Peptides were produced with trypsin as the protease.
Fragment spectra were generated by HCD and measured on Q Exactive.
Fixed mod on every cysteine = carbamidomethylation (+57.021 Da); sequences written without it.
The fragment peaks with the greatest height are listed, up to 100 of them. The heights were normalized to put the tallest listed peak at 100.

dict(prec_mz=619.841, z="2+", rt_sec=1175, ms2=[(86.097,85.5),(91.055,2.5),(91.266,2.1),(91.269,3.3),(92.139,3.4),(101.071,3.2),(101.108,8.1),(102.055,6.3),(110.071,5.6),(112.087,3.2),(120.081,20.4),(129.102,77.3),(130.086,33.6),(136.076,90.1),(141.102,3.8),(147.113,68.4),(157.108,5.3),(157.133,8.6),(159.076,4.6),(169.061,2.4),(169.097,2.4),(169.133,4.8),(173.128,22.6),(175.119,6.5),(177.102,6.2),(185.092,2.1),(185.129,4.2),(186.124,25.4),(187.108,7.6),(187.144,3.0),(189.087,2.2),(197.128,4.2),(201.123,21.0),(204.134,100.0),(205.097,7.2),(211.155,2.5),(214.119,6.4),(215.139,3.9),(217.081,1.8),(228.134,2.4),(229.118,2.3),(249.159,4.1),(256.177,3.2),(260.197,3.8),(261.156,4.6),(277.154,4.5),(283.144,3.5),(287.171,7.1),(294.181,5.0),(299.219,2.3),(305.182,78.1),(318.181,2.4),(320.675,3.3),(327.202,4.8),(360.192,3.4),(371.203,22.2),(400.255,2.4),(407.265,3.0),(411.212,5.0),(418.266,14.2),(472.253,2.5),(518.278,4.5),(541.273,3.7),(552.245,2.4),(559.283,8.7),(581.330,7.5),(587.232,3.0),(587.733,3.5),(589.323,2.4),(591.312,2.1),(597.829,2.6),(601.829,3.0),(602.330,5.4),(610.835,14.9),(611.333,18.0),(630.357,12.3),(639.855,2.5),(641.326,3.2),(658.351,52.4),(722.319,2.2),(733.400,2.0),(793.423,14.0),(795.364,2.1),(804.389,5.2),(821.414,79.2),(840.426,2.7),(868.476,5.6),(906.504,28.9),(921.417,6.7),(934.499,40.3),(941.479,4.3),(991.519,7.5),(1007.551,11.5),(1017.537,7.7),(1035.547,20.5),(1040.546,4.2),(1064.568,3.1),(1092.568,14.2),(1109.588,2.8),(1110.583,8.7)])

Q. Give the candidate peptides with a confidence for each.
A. RVDTSVYLTGK - 99%

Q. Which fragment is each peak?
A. y1 147.113; y2 204.134; y3 305.182; y4 418.266; y5 581.330; y8 868.476; b2 256.177; b3 371.203; b4 472.253; b5 559.283; b6 658.351; b7 821.414; b7²⁺ 411.212; b8 934.499; b9 1035.547; b9²⁺ 518.278; b10 1092.568; y1-H2O 129.102; y1-NH3 130.086; y2-H2O 186.124; y2-NH3 187.108; y3-H2O 287.171; y4-H2O 400.255; y10-H2O 1064.568; b5-H2O 541.273; b6-NH3 641.326; b6-H2O²⁺ 320.675; b7-NH3 804.389; b9-H2O 1017.537; a6 630.357; a7 793.423; a8 906.504; a9 1007.551; parent-H2O²⁺ 610.835; parent-NH3²⁺ 611.333; TG internal 159.076; LT-CO internal 187.144; TS internal 189.087; LT-H2O internal 197.128; LT internal 215.139; DT internal 217.081; YL-CO internal 249.159; YL internal 277.154; L/I immonium 86.097; K immonium 101.108; R-NH3 immonium 112.087; Y immonium 136.076

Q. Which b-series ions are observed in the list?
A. b2, b3, b4, b5, b6, b7, b8, b9 and b10.